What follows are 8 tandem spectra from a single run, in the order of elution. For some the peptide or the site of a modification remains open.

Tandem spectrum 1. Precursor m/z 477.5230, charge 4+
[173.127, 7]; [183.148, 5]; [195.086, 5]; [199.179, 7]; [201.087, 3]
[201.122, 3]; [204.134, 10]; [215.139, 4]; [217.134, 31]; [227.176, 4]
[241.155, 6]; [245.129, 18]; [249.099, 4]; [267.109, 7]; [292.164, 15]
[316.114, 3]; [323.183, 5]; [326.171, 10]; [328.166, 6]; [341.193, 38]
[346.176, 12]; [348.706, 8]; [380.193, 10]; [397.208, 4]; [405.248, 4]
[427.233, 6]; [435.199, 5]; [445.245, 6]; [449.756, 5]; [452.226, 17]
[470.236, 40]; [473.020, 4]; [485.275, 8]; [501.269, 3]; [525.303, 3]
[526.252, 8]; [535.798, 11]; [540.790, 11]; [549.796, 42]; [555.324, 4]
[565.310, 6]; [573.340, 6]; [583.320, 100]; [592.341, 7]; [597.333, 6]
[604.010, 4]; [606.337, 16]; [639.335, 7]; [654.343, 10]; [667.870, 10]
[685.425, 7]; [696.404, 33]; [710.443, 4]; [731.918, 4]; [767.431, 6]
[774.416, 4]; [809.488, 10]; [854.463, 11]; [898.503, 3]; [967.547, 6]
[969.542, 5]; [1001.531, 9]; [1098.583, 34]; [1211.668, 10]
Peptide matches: {"PFTVKPLDAELIIEHGK": 0.99}
Modified residues: none; Peptide ends: one end was not made by the enzyme
Peak labels: 173.127 internal-TV-CO; 195.086 internal-HG; 199.179 internal-LI-CO; 201.087 internal-AE; 201.122 internal-TV; 204.134 y(2); 217.134 a(2); 227.176 internal-LI; 245.129 b(2); 249.099 internal-EH-H2O; 267.109 internal-EH; 292.164 y(5)^2+; 316.114 internal-DAE; 323.183 y(3)-H2O; 326.171 internal-PLD; 328.166 b(3)-H2O; 341.193 y(3); 346.176 b(3); 348.706 y(6)^2+; 380.193 internal-IEH; 397.208 internal-PLDA; 405.248 y(7)^2+; 427.233 b(4)-H2O; 445.245 b(4); 449.756 b(8)^2+; 452.226 y(4)-H2O; 470.236 y(4); 473.020 parent-H2O^4+; 485.275 b(9)^2+; 526.252 internal-PLDAE; 540.790 b(10)-H2O^2+; 549.796 b(10)^2+; 555.324 b(5)-H2O; 565.310 y(5)-H2O; 573.340 b(5); 583.320 y(5); 597.333 b(11)-H2O^2+; 604.010 y(16)^3+; 606.337 b(11)^2+; 639.335 internal-PLDAEL; 667.870 y(12)^2+; 696.404 y(6); 731.918 y(13)^2+; 809.488 y(7); 898.503 b(8); 969.542 b(9); 1098.583 b(10); 1211.668 b(11)

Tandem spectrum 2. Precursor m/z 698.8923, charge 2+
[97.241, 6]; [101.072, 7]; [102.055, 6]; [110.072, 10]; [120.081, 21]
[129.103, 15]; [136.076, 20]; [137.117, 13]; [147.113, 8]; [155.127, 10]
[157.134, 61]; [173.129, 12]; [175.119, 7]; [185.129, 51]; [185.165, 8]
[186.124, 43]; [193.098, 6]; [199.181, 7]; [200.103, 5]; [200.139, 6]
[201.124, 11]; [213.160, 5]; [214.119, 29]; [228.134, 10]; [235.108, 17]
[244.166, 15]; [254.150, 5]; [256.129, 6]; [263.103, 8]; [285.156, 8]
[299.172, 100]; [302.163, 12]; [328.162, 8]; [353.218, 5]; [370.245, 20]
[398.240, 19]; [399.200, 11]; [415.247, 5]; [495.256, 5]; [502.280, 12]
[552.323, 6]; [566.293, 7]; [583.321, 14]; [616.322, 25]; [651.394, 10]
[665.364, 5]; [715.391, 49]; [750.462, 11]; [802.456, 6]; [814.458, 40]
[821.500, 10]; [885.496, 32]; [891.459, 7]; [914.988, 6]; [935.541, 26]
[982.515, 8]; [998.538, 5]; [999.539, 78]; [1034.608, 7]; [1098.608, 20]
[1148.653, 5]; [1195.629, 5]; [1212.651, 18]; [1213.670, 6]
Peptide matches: {"AINVNAVVNSLM(+15.99)K(+8.01)": 0.99}
Modified residues: oxidation on M12 and a heavy SILAC label on K13
Peak labels: 137.117 y(1)-H2O; 155.127 y(1); 157.134 a(2); 173.129 internal-SL-CO; 185.129 b(2); 186.124 internal-NV-CO; 200.139 internal-IN-CO; 201.124 internal-SL; 214.119 internal-NV; 228.134 internal-IN; 285.156 internal-VNA; 299.172 b(3); 302.163 y(2); 328.162 internal-NVN; 370.245 a(4); 398.240 b(4); 399.200 internal-NVNA; 415.247 y(3); 495.256 b(5)-NH3; 502.280 y(4); 552.323 y(5)-CH4SO; 566.293 b(6)-NH3; 583.321 b(6); 616.322 y(5); 651.394 y(6)-CH4SO; 665.364 b(7)-NH3; 715.391 y(6); 750.462 y(7)-CH4SO; 814.458 y(7); 821.500 y(8)-CH4SO; 885.496 y(8); 935.541 y(9)-CH4SO; 999.539 y(9); 1034.608 y(10)-CH4SO; 1098.608 y(10); 1148.653 y(11)-CH4SO; 1195.629 y(11)-NH3; 1212.651 y(11)

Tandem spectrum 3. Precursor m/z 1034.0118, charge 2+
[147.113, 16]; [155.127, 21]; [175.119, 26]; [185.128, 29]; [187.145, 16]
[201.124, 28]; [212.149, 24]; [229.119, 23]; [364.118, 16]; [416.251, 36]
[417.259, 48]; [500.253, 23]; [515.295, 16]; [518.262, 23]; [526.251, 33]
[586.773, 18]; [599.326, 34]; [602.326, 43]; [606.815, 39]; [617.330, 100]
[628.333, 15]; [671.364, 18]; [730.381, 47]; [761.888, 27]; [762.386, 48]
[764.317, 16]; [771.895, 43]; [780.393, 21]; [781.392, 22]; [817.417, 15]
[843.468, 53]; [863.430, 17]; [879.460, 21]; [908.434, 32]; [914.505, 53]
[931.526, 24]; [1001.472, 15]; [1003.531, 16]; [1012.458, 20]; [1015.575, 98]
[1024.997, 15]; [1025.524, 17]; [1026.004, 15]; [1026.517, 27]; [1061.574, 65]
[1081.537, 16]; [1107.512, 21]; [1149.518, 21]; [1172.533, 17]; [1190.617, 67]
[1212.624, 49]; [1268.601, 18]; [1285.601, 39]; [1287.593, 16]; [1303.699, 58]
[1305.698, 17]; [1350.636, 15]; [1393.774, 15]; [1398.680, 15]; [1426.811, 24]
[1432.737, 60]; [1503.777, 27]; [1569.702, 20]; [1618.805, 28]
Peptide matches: {"VTTM(+15.99)DAELEFAIQSTTTGK(+8.01)": 0.99}
Modified residues: oxidation on M4 and a heavy SILAC label on K19
Peak labels: 155.127 y(1); 201.124 b(2); 212.149 y(2); 364.118 internal-TM(+15.99)D; 515.295 y(5); 602.326 y(6); 730.381 y(7); 764.317 b(7); 843.468 y(8); 914.505 y(9); 1024.997 parent-H2O^2+; 1061.574 y(10); 1190.617 y(11); 1303.699 y(12); 1432.737 y(13); 1503.777 y(14); 1618.805 y(15)

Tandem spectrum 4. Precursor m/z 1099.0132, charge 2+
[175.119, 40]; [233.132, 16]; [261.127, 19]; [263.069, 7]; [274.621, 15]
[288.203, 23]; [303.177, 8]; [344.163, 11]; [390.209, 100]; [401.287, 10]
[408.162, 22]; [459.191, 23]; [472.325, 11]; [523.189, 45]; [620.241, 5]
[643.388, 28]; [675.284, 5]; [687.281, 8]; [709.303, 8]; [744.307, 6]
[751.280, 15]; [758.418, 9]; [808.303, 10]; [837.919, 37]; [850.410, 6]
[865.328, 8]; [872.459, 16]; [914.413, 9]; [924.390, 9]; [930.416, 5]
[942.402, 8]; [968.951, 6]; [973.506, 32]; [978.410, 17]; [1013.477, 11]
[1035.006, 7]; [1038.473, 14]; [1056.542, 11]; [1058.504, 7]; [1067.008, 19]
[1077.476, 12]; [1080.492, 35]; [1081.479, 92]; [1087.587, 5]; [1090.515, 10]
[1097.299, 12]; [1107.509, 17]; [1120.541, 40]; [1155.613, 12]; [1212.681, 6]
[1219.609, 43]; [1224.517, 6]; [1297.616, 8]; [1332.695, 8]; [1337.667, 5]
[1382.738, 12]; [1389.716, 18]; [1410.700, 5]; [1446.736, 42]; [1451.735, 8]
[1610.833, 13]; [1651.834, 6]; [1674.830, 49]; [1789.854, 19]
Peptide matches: {"MLM(+31.99)DPMGGIVM(+15.99)TNDGNAILR": 0.70, "M(+31.99)LMDPMGGIVM(+15.99)TNDGNAILR": 0.15}
Localization is not certain.
Peak labels (top candidate): 175.119 y(1); 288.203 y(2); 401.287 y(3); 408.162 b(3); 472.325 y(4); 523.189 b(4); 620.241 b(5); 643.388 y(6); 751.280 b(6); 758.418 y(7); 808.303 b(7); 837.919 y(16)^2+; 865.328 b(8); 872.459 y(8); 973.506 y(9); 978.410 b(9); 1056.542 y(10)-CH4SO; 1067.008 parent-CH4SO^2+; 1077.476 b(10); 1120.541 y(10); 1155.613 y(11)-CH4SO; 1219.609 y(11); 1224.517 b(11); 1332.695 y(12); 1382.738 y(14)-CH4SO; 1389.716 y(13); 1446.736 y(14); 1610.833 y(16)-CH4SO; 1674.830 y(16); 1789.854 y(17)

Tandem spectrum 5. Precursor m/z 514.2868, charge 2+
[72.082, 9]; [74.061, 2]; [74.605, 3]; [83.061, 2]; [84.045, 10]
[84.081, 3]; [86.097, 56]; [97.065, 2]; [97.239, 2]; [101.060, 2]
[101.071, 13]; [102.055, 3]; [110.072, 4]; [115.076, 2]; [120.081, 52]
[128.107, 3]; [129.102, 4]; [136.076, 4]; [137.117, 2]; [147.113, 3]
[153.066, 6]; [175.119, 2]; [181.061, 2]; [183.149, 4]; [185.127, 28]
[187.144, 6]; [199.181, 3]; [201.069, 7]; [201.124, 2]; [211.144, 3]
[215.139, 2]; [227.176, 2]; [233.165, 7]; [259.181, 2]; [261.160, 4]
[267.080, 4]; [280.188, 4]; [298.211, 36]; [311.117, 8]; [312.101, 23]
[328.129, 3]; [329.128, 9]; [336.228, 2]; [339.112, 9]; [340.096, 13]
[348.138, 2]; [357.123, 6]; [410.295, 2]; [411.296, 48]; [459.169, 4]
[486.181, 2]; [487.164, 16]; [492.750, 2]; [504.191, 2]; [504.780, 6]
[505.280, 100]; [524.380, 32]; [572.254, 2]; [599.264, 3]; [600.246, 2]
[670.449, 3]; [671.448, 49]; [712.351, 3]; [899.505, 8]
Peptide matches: {"QC(+125.05)FLILR(+10.01)": 0.99}
Modified residues: N-ethylmaleimide on C2 and a heavy SILAC label on R7
Peak labels: 84.045 imm(Q-NH3); 86.097 imm(L/I); 101.071 a(1); 120.081 imm(F); 185.127 y(1); 199.181 internal-LI-CO; 227.176 internal-LI; 233.165 internal-FL-CO; 261.160 internal-FL; 298.211 y(2); 329.128 a(2); 336.228 y(5)^2+; 339.112 b(2)-H2O; 340.096 b(2)-NH3; 357.123 b(2); 411.296 y(3); 486.181 b(3)-H2O; 487.164 b(3)-NH3; 504.191 b(3); 505.280 parent-H2O^2+; 524.380 y(4); 599.264 b(4)-H2O; 600.246 b(4)-NH3; 671.448 y(5); 712.351 b(5)-H2O; 899.505 y(6)

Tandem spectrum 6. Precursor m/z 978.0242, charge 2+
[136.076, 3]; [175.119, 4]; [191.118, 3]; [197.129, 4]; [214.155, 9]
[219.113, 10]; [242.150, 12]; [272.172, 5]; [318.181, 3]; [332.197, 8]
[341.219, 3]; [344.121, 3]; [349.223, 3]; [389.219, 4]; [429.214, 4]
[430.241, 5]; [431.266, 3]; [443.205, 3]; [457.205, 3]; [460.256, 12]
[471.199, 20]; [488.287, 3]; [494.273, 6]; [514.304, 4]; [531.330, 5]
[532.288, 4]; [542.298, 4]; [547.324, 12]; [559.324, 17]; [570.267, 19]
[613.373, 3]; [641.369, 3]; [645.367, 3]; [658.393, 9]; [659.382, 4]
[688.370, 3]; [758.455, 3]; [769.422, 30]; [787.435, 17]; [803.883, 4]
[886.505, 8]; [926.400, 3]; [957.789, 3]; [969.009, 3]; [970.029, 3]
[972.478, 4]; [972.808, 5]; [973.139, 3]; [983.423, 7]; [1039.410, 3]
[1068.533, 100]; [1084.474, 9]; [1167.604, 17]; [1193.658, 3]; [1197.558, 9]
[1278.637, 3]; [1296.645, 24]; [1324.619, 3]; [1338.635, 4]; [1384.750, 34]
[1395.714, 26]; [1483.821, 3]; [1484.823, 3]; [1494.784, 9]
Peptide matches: {"AFLQVVEVPSDPIEGTPR picked at isotope +1": 0.99}
Modified residues: none
Peak labels: 175.119 y(1); 191.118 a(2); 197.129 internal-VP; 214.155 internal-LQ-CO; 219.113 b(2); 242.150 internal-LQ; 272.172 y(2); 332.197 b(3); 341.219 internal-LQV; 389.219 internal-FLQ; 430.241 y(4); 460.256 b(4); 488.287 internal-FLQV; 531.330 a(5); 542.298 b(5)-NH3; 559.324 b(5); 641.369 b(6)-NH3; 658.393 b(6); 769.422 y(7); 787.435 b(7); 886.505 b(8); 969.009 parent-NH3^2+; 1068.533 y(10); 1167.604 y(11); 1278.637 y(12)-H2O; 1296.645 y(12); 1395.714 y(13); 1494.784 y(14)

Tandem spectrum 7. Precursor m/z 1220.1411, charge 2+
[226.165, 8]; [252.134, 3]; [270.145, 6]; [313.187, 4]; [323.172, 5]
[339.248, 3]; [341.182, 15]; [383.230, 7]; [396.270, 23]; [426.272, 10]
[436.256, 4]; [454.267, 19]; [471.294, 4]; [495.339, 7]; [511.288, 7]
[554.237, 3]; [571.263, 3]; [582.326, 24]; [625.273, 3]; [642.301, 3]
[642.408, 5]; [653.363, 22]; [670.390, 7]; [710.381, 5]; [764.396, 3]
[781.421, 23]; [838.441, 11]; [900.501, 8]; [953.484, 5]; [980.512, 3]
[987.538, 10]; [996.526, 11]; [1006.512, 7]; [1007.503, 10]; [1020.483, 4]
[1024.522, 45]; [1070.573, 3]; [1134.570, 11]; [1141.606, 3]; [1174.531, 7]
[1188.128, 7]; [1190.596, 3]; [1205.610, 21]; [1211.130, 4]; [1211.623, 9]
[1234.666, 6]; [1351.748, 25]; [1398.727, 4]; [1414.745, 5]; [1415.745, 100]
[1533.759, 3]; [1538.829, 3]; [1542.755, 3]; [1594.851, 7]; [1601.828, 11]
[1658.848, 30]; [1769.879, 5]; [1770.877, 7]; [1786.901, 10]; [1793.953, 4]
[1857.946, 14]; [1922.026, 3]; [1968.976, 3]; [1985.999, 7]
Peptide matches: {"APTAIQAQGWPIAM(+15.99)SGSNFVGIAK(+8.01)": 0.99}
Modified residues: oxidation on M14 and a heavy SILAC label on K24
Peak labels: 226.165 y(2); 252.134 b(3)-H2O; 270.145 b(3); 313.187 a(4); 323.172 b(4)-H2O; 339.248 y(3); 341.182 b(4); 383.230 internal-PTAI; 396.270 y(4); 426.272 a(5); 436.256 b(5)-H2O; 454.267 b(5); 495.339 y(5); 511.288 internal-PTAIQ; 582.326 b(6); 642.408 y(6); 653.363 b(7); 764.396 b(8)-NH3; 781.421 b(8); 838.441 b(9); 900.501 y(9); 987.538 y(10); 996.526 a(10); 1006.512 b(10)-H2O; 1007.503 b(10)-NH3; 1024.522 b(10); 1070.573 y(11)-CH4SO; 1134.570 y(11); 1141.606 y(12)-CH4SO; 1188.128 parent-CH4SO^2+; 1205.610 y(12); 1211.130 parent-H2O^2+; 1211.623 parent-NH3^2+; 1234.666 b(12); 1351.748 y(14)-CH4SO; 1398.727 y(14)-NH3; 1415.745 y(14); 1594.851 y(16)-CH4SO; 1601.828 y(15); 1658.848 y(16); 1769.879 y(17)-NH3; 1770.877 y(17)-NH3 iso1; 1786.901 y(17); 1793.953 y(18)-CH4SO; 1857.946 y(18); 1968.976 y(19)-NH3; 1985.999 y(19)

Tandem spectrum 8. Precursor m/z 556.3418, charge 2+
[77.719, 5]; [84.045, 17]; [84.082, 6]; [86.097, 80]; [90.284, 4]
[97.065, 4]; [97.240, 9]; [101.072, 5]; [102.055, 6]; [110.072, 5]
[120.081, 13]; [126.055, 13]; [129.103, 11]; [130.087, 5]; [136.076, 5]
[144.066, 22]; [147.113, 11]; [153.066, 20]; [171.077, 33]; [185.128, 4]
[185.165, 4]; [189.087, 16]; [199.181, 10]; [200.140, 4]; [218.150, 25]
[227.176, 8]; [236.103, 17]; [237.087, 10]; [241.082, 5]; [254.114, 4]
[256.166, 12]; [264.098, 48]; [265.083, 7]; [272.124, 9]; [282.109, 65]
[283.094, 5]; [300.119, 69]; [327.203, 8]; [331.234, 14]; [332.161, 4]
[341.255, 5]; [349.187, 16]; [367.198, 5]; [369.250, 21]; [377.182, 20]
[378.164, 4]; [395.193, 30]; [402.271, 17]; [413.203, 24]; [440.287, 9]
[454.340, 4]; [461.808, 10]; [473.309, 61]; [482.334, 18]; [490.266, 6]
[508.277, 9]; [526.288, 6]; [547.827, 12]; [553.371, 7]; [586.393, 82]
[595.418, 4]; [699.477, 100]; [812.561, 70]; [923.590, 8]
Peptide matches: {"(+42.01)-EQLLIAAIAK": 0.75}
Peak labels: 84.045 imm(E-H2O); 84.082 imm(K-NH3); 86.097 imm(L/I); 101.072 imm(Q); 102.055 imm(E); 129.103 y(1)-H2O; 130.087 y(1)-NH3; 144.066 a(1); 147.113 y(1); 185.128 internal-IA; 199.181 internal-LL-CO; 200.140 y(2)-H2O; 218.150 y(2); 227.176 internal-LL; 256.166 internal-IAA; 272.124 a(2); 282.109 b(2)-H2O; 283.094 b(2)-NH3; 300.119 b(2); 327.203 internal-AAIA; 331.234 y(3); 369.250 internal-LIAA; 395.193 b(3)-H2O; 402.271 y(4); 413.203 b(3); 473.309 y(5); 508.277 b(4)-H2O; 526.288 b(4); 547.827 parent-NH3^2+; 586.393 y(6); 699.477 y(7); 812.561 y(8); 923.590 y(9)-NH3

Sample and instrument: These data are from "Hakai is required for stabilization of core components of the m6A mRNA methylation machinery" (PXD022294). The origin of the sample is Drosophila melanogaster. Sample details: strain: S2R+; material: cells; silac mix: Hakai knockdown (heavy) vs lacZ control knockdown (light), forward. Cleaved with trypsin. Measured on Q Exactive Plus (HCD).